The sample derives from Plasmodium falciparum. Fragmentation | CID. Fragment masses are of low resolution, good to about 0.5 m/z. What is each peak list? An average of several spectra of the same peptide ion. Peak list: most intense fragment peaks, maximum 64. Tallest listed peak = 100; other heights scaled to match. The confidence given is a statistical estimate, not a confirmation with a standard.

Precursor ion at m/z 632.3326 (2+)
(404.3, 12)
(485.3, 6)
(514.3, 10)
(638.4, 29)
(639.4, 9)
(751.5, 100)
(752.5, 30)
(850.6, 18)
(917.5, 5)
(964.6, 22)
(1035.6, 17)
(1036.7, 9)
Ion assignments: 751.5 [y7]; 752.5 [y7 isotope]; 638.4 [y6]; 964.6 [y9]; 850.6 [y8]; 1035.6 [y10]; 404.3 [y4]; 1036.7 [y10 isotope]; 639.4 [y6 isotope]; 485.3 [a5]; 917.5 [b9]
First choice: DLANVLSFGEAK, very strong, 99%
Mods: none; Share of listed intensity explained: 96%; Bond coverage: 7 of 11; Protein: Plasmepsin III (PMIII, Q8IM15)